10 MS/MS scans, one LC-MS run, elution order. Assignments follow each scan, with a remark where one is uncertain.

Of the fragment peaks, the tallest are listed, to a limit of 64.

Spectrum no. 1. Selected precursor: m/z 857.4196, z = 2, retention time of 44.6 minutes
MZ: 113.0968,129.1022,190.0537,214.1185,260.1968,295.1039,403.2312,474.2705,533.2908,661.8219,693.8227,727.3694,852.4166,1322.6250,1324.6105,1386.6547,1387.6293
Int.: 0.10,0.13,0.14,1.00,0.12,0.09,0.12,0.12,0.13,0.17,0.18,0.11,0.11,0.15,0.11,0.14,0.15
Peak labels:
| m/z | ion |
|---|---|
| 260.1968 | y2 +IK |
| 533.2908 | y5 +TGD |
| 727.3694 | y7 +GH |
| 1386.6547 | y13 |
| 693.8227 | y13++ |
| 214.1185 | b2 +VN |
| 129.1022 | y1-H2O |
| 1322.6250 | y13-CH4SO |
| 661.8219 | y13-CH4SO++ |
Call: VNLPNSDM(ox)VGHTGDIK selected as M+1, probability 90%
PTMs: oxidation on M8
Backbone bonds with an ion: 5 of 15
Protein match: phosphoglycerate mutase (2,3-diphosphoglycerate-independent) (LOC101248497, A0A3Q7H9K1)
Organism: Solanum lycopersicum
Neutral mass: 1712.825 Da (M+1 peak)

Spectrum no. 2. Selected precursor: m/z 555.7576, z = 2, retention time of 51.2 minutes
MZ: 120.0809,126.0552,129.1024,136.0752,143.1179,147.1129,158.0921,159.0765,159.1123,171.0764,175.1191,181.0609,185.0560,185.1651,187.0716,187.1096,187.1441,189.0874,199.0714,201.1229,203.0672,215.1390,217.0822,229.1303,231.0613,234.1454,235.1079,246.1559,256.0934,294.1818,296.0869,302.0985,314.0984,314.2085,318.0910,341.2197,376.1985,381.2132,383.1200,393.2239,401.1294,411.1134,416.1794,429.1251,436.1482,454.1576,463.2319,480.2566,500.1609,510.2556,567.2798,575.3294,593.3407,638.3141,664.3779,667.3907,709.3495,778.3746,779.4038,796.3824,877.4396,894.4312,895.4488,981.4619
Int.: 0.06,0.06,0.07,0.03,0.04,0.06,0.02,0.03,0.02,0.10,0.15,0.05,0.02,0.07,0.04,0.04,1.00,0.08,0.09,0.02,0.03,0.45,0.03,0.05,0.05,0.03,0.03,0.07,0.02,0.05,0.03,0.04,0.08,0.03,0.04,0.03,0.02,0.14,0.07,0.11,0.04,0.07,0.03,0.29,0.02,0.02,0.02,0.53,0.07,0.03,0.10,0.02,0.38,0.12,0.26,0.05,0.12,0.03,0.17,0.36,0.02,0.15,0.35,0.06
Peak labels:
| m/z | ion |
|---|---|
| 175.1191 | y1 +R |
| 246.1559 | y2 +A |
| 393.2239 | y3 +F |
| 480.2566 | y4 +S |
| 593.3407 | y5 +L |
| 664.3779 | y6 +A |
| 779.4038 | y7 +D |
| 894.4312 | y8 +D |
| 981.4619 | y9 +S |
| 217.0822 | b2 +ES |
| 158.0921 | y1-NH3 |
| 229.1303 | y2-NH3 |
| 376.1985 | y3-NH3 |
| 463.2319 | y4-NH3 |
| 575.3294 | y5-H2O |
| 199.0714 | b2-H2O |
| 314.0984 | b3-H2O |
| 429.1251 | b4-H2O |
| 500.1609 | b5-H2O |
| 189.0874 | a2 |
| 159.0765 | int(DA-CO) |
| 185.0560 | int(SD-H2O) |
| 187.0716 | int(DA) |
| 201.1229 | int(LS) |
| 203.0672 | int(SD) |
| 231.0613 | int(DD) |
| 235.1079 | int(SF) |
| 302.0985 | int(DDA) |
| 318.0910 | int(SDD) |
| 120.0809 | immonium F |
Call: ESDDALSFAR, probability 99%
PTMs: none
Backbone bonds with an ion: 9 of 9
Protein match: Cysteine proteinase 3 (LOC101252200, A0A3Q7H8G2)
Organism: Solanum lycopersicum
Neutral mass: 1109.501 Da

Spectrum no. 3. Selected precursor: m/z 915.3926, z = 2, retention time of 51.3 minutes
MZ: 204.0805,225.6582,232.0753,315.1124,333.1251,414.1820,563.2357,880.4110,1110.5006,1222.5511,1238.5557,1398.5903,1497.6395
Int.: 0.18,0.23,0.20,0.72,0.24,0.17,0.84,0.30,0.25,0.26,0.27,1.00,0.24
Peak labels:
| m/z | ion |
|---|---|
| 563.2357 | y5 |
| 880.4110 | y8 +GFI |
| 1110.5006 | y10 +TE |
| 1238.5557 | y11 +Q |
| 1398.5903 | y12 +C(cam) |
| 232.0753 | b2 +C(cam)A |
| 333.1251 | b3 +T |
| 315.1124 | b3-H2O |
| 414.1820 | b4-H2O |
| 204.0805 | a2 |
Call: C(cam)ATVC(cam)QTEGFIGGNC(cam)R, probability 90%
PTMs: carbamidomethylation on C1, carbamidomethylation on C5 and carbamidomethylation on C15
Backbone bonds with an ion: 7 of 15
Protein match: Defensin protein (LOC101263224, B1N679)
Organism: Solanum lycopersicum
Neutral mass: 1828.771 Da

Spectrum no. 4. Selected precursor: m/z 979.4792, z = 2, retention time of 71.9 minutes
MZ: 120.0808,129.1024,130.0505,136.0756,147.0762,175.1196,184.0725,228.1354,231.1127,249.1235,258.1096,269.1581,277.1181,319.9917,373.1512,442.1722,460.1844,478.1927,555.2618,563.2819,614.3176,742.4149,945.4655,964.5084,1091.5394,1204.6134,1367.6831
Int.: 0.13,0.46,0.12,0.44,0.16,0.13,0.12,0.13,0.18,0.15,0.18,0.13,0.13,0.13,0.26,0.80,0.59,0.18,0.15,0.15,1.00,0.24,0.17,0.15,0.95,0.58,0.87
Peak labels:
| m/z | ion |
|---|---|
| 147.0762 | y1 +Q |
| 614.3176 | y5 |
| 742.4149 | y6 +K |
| 1091.5394 | y9 +GYE |
| 1204.6134 | y10 +L |
| 1367.6831 | y11 +Y |
| 277.1181 | b2 +EF |
| 478.1927 | b4 +NS |
| 130.0505 | y1-NH3 |
| 258.1096 | y2-H2O |
| 373.1512 | b3-H2O |
| 460.1844 | b4-H2O |
| 249.1235 | a2 |
| 120.0808 | immonium F |
| 136.0756 | immonium Y |
Call: EFNSIYLGYEKPIQEQ, probability 99%
PTMs: none
Backbone bonds with an ion: 8 of 15
Protein match: Cysteine protease (LOC101257785, A0A3Q7HEI9)
Organism: Solanum lycopersicum
Neutral mass: 1956.944 Da

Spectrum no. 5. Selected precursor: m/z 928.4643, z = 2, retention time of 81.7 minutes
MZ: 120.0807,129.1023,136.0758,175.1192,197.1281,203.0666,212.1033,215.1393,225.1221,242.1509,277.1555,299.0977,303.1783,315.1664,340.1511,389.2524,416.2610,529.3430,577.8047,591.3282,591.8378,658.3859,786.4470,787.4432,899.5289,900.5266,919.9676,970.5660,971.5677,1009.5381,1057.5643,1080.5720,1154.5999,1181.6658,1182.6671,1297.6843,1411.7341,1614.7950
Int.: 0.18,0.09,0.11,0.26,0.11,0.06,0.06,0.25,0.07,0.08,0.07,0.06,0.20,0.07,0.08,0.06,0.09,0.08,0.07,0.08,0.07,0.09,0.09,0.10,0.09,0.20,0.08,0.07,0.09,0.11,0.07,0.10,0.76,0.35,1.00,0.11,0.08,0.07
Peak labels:
| m/z | ion |
|---|---|
| 175.1192 | y1 +R |
| 303.1783 | y2 +Q |
| 416.2610 | y3 +L |
| 529.3430 | y4 +L |
| 658.3859 | y5 +E |
| 786.4470 | y6 +Q |
| 899.5289 | y7 +L |
| 970.5660 | y8 +A |
| 1181.6658 | y10 +PN |
| 591.3282 | y10++ |
| 225.1221 | b2-H2O |
| 340.1511 | b3-H2O |
| 215.1393 | a2 |
| 787.4432 | y6 13C |
| 900.5266 | y7 13C |
| 971.5677 | y8 13C |
| 1182.6671 | y10 13C |
Call: EIDSNDPNALQELLQR selected as M+1, probability 98%
PTMs: none
Backbone bonds with an ion: 9 of 15
Protein match: Complex 1 LYR protein domain-containing protein (LOC101248724, A0A3Q7ETJ4)
Organism: Solanum lycopersicum
Neutral mass: 1854.914 Da (M+1 peak)

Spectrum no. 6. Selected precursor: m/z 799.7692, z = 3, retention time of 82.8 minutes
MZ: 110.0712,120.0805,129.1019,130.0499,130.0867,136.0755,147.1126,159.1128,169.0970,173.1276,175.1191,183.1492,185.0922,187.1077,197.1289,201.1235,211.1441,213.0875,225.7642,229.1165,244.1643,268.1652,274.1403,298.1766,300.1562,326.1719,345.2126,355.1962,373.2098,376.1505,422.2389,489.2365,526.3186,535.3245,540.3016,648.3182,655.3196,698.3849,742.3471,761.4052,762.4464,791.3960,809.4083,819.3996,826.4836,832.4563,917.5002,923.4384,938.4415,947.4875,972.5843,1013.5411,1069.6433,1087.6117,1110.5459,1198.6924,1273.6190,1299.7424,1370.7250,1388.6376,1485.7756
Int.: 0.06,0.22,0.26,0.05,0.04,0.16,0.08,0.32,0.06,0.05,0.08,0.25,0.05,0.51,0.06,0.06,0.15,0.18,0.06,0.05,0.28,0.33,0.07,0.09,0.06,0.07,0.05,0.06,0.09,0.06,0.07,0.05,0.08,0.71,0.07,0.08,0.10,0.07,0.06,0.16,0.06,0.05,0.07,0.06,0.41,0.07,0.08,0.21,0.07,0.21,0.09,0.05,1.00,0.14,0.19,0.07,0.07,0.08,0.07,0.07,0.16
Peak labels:
| m/z | ion |
|---|---|
| 147.1126 | y1 +K |
| 244.1643 | y2 +P |
| 535.3245 | y4 +YK |
| 268.1652 | y4++ |
| 762.4464 | y6 +NI |
| 972.5843 | y8 +PL |
| 1069.6433 | y9 +P |
| 1198.6924 | y10 +E |
| 1299.7424 | y11 +T |
| 1485.7756 | y13 +N(deam)A |
| 187.1077 | b2 +VS |
| 373.2098 | b4 +VS |
| 129.1019 | y1-H2O |
| 130.0867 | y1-NH3 |
| 169.0970 | b2-H2O |
| 355.1962 | b4-H2O |
| 159.1128 | a2 |
| 345.2126 | a4 |
| 173.1276 | int(LS-CO) |
| 183.1492 | int(PL-CO) |
| 185.0922 | int(SP) |
| 201.1235 | int(LS) |
| 211.1441 | int(PL) |
| 274.1403 | int(SVS) |
| 298.1766 | int(SPL) |
| 422.2389 | int(PPLN) |
| 540.3016 | int(PLSLE) |
| 698.3849 | int(PPLNIY) |
| 136.0755 | immonium Y |
Call: VSVSPLSLEN(deam)ATEPPLNIYKPK, probability 90%
PTMs: deamidation on N10
Backbone bonds with an ion: 11 of 21
Protein match: Ferredoxin--NADP reductase, chloroplastic (LOC101268044, A0A3Q7EWQ3)
Organism: Solanum lycopersicum
Neutral mass: 2396.286 Da

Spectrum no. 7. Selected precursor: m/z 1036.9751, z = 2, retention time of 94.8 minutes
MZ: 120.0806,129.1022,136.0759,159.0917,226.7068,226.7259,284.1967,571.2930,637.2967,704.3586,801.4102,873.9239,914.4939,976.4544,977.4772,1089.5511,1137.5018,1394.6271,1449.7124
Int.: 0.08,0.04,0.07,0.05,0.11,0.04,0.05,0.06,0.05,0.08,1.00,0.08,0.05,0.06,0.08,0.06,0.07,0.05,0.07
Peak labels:
| m/z | ion |
|---|---|
| 704.3586 | y7 |
| 801.4102 | y8 +P |
| 914.4939 | y9 +L |
| 1449.7124 | y13 |
| 129.1022 | y1-H2O |
| 120.0806 | immonium F |
| 136.0759 | immonium Y |
| 159.0917 | immonium W |
Call: YESGWWDSFLPPGSQTSK selected as M+1, probability 60%
Neutral mass: 2071.936 Da (M+1 peak)

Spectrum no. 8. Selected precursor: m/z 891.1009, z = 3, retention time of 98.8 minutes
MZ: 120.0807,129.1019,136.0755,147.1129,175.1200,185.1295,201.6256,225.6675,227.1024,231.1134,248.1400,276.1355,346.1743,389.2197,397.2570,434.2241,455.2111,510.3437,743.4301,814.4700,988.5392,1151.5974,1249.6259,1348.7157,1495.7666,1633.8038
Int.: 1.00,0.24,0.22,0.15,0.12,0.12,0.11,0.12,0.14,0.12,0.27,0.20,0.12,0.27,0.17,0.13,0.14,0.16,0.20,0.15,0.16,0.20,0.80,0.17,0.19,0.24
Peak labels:
| m/z | ion |
|---|---|
| 147.1129 | y1 +K |
| 397.2570 | y3 +HI |
| 510.3437 | y4 +L |
| 988.5392 | y8 |
| 1249.6259 | y10 +TC(cam) |
| 1348.7157 | y11 +V |
| 1495.7666 | y12 +F |
| 276.1355 | b2 +QF |
| 389.2197 | b3 +L |
| 129.1019 | y1-H2O |
| 248.1400 | a2 |
| 227.1024 | int(PE) |
| 120.0807 | immonium F |
| 136.0755 | immonium Y |
Call: QFLLDAPETC(cam)FVTC(cam)YDLSLHIK selected as M+1, probability 90%
PTMs: carbamidomethylation on C10 and carbamidomethylation on C14
Backbone bonds with an ion: 9 of 21
Protein match: Clustered mitochondria protein homolog (A0A3Q7EIR1)
Organism: Solanum lycopersicum
Neutral mass: 2670.281 Da (M+1 peak)

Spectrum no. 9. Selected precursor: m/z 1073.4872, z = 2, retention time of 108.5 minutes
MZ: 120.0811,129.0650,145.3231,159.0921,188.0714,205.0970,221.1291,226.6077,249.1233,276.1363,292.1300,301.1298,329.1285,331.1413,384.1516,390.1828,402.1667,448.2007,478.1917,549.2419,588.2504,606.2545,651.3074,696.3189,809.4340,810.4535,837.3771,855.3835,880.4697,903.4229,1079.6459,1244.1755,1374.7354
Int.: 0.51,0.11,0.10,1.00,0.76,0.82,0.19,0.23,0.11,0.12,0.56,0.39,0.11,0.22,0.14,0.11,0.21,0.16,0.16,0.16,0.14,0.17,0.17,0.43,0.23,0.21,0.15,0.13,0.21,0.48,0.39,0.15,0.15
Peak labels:
| m/z | ion |
|---|---|
| 205.0970 | y1 +W |
| 292.1300 | y2 +S |
| 478.1917 | y4 +EG |
| 606.2545 | y6 +GA |
| 903.4229 | y9 +PTV |
| 249.1233 | b2 +TF |
| 549.2419 | b4 +WN |
| 696.3189 | b5 +F |
| 331.1413 | y3-H2O |
| 588.2504 | y6-H2O |
| 221.1291 | a2 |
| 129.0650 | int(GA) |
| 276.1363 | int(FQ) |
| 301.1298 | int(WN) |
| 448.2007 | int(FWN) |
| 120.0811 | immonium F |
| 159.0921 | immonium W |
Call: TFWNFSAFQNPTVGAEGSW, probability 90%
PTMs: none
Backbone bonds with an ion: 8 of 18
Protein match: Proteasome subunit beta type-4 (A0A3Q7IZW2)
Organism: Solanum lycopersicum
Neutral mass: 2144.960 Da

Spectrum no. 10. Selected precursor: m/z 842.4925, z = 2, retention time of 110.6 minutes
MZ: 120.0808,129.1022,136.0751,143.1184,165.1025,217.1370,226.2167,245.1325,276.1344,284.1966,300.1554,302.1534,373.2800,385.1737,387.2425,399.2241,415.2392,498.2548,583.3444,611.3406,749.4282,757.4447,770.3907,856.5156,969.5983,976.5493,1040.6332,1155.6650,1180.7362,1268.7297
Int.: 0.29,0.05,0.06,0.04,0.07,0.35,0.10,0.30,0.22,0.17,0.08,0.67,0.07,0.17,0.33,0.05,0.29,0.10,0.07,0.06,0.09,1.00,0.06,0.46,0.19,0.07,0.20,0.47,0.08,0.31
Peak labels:
| m/z | ion |
|---|---|
| 373.2800 | y3 +LLK |
| 757.4447 | y7 |
| 856.5156 | y8 +V |
| 969.5983 | y9 +I |
| 1040.6332 | y10 +A |
| 1155.6650 | y11 +D |
| 1268.7297 | y12 +I |
| 245.1325 | b2 +ML |
| 302.1534 | b3 +G |
| 415.2392 | b4 +L |
| 129.1022 | y1-H2O |
| 217.1370 | a2 |
| 387.2425 | a4 |
| 284.1966 | int(LGL) |
| 300.1554 | int(IDA) |
| 385.1737 | int(PSAE) |
| 399.2241 | int(GLID) |
| 498.2548 | int(PSAEL) |
| 611.3406 | int(PSAELL) |
Call: MLGLIDAIVPSAELLK selected as M+1, probability 99%
PTMs: none
Backbone bonds with an ion: 9 of 15
Protein match: Uncharacterized protein (A0A3Q7I313)
Organism: Solanum lycopersicum
Neutral mass: 1682.970 Da (M+1 peak)

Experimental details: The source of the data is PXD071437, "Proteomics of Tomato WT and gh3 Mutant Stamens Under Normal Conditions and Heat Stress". The sample originates from Solanum lycopersicum. Recorded for this sample: strain: Micro-Tom; material: stamens from 10 mm floral buds. Proteins were proteolysed with trypsin. The mass spectrometer was Q Exactive.